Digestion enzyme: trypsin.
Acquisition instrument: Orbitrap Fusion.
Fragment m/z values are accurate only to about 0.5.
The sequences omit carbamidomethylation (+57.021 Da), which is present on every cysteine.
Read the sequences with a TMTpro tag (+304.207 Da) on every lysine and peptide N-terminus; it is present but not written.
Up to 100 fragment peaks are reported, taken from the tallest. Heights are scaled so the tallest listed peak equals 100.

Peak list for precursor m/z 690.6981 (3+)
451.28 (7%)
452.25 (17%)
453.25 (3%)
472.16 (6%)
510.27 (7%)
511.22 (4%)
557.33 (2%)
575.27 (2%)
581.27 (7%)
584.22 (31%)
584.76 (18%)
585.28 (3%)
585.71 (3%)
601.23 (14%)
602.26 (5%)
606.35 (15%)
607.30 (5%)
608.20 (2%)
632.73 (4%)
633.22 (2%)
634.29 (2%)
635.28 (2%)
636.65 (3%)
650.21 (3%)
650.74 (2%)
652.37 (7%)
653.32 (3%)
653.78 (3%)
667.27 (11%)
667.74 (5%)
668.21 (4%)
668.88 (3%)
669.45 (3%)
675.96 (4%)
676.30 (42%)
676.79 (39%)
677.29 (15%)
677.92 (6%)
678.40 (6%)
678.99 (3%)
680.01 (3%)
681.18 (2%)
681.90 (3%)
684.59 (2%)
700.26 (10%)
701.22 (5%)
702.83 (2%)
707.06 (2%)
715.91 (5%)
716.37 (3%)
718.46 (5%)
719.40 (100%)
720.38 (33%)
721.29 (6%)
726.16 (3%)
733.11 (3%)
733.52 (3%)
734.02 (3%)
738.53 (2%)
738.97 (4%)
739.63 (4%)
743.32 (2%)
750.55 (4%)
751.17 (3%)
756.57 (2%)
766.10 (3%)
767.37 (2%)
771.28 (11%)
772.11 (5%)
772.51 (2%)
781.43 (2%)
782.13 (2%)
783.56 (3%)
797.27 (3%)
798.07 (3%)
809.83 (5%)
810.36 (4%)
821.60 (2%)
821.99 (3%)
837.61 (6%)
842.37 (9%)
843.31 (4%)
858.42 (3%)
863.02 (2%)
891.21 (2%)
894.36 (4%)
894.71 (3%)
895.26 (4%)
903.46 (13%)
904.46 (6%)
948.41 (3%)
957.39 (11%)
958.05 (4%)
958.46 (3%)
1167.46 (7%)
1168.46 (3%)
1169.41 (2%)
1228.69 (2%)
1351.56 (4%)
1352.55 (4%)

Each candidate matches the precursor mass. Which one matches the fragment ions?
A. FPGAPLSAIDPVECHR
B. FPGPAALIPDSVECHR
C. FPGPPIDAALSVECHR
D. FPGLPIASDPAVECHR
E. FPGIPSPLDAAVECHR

E, sequence FPGIPSPLDAAVECHR. Totals of matched b and y ions: 10 for A, 12 for B, 9 for C, 12 for D and 18 for E.

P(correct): 99%
Peak annotations: {"b1+": 452.25, "b1+ M+1": 453.25, "y3+": 472.16, "y10++": 584.22, "y4+": 601.23, "y4+ M+1": 602.26, "b3+": 606.35, "b3+ M+1": 607.30, "y12-H2O++": 667.27, "y12++": 676.30, "y5+": 700.26, "y5+ M+1": 701.22, "b4+": 719.40, "b4+ M+1": 720.38, "y6+": 771.28, "y6+ M+1": 772.11, "y15++": 809.83, "y7+": 842.37, "y7+ M+1": 843.31, "b6+": 903.46, "b6+ M+1": 904.46, "y8+": 957.39, "y10+": 1167.46, "y10+ M+1": 1168.46, "b9+": 1228.69, "y12+": 1351.56}